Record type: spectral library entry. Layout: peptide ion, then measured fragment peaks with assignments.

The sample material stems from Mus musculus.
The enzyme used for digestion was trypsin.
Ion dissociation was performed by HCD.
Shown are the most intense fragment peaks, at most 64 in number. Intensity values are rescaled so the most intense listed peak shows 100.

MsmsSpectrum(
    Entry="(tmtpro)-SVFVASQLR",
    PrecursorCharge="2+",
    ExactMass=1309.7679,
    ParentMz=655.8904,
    peaks=[(1150.639, 100), (1149.640, 97), (1153.647, 46), (1148.642, 38), (175.119, 23, "y1"), (638.384, 19, "b3"), (737.452, 16, "b4"), (1132.617, 11), (808.489, 10, "b5"), (820.467, 9, "y7"), (392.246, 9, "b1"), (919.536, 8, "y8"), (1180.641, 7), (491.316, 7, "b2"), (1006.567, 7), (646.887, 7, "precursor-H2O 2+"), (1131.622, 6), (1179.637, 6), (895.522, 6, "b6"), (1078.603, 6), (158.092, 5, "y1-NH3"), (271.176, 5, "y2-NH3"), (1023.578, 5, "b7"), (1081.610, 5), (1177.634, 5), (1135.625, 4), (233.180, 4), (369.229, 4), (574.329, 4, "y5"), (673.399, 4, "y6"), (404.749, 4), (503.292, 4, "y4"), (877.512, 3, "b6-H2O"), (1005.568, 3, "b7-H2O"), (230.170, 3), (216.098, 3), (1176.635, 3), (288.203, 3, "y2"), (557.303, 3, "y5-NH3"), (112.087, 3, "R-NH3 immonium"), (486.267, 3, "y4-NH3"), (1077.607, 2), (634.880, 2), (156.113, 2), (463.320, 2, "a2"), (709.459, 2, "a4"), (116.070, 2), (287.135, 2, "internal-ASQ"), (382.208, 2), (381.224, 2), (305.214, 2, "tag ion"), (364.253, 2, "a1"), (640.887, 2), (399.235, 2, "y3-NH3"), (247.144, 1), (1060.585, 1), (439.258, 1), (912.548, 1), (975.527, 1), (416.262, 1, "y3"), (232.177, 1), (1130.630, 1), (469.241, 1), (120.081, 1, "F immonium")]
)
Estimated confidence: 99%

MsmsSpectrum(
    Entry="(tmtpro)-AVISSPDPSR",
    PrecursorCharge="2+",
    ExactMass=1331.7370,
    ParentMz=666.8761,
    peaks=[(359.204, 100, "y3"), (1171.609, 33), (974.550, 29, "b7"), (1170.611, 21), (175.119, 13, "y1"), (475.322, 12, "b2"), (588.406, 10, "b3"), (376.253, 8, "b1"), (342.177, 8, "y3-NH3"), (762.470, 6, "b5"), (675.438, 6, "b4"), (341.193, 5, "y3-H2O"), (1171.440, 5), (957.500, 4, "y9"), (858.432, 3, "y8"), (1154.583, 3), (744.459, 3, "b5-H2O"), (1176.438, 3), (745.347, 3, "y7"), (1178.440, 3), (1153.593, 3), (1175.440, 3), (311.183, 2), (1100.571, 2), (245.124, 2, "y2-NH3"), (554.257, 2, "y5-NH3"), (657.872, 2, "precursor-H2O 2+"), (110.071, 2), (185.092, 2, "internal-SP"), (447.327, 2, "a2"), (657.428, 2, "b4-H2O"), (213.087, 2, "internal-PD"), (348.257, 1, "a1"), (299.172, 1), (1170.429, 1), (571.282, 1, "y5"), (233.179, 1), (1200.602, 1), (202.118, 1), (1199.602, 1), (1028.539, 1), (560.412, 1, "a3"), (734.476, 1, "a5"), (112.087, 1, "R-NH3 immonium"), (623.270, 1), (1099.576, 1), (305.215, 1, "tag ion")]
)
Estimated confidence: 99%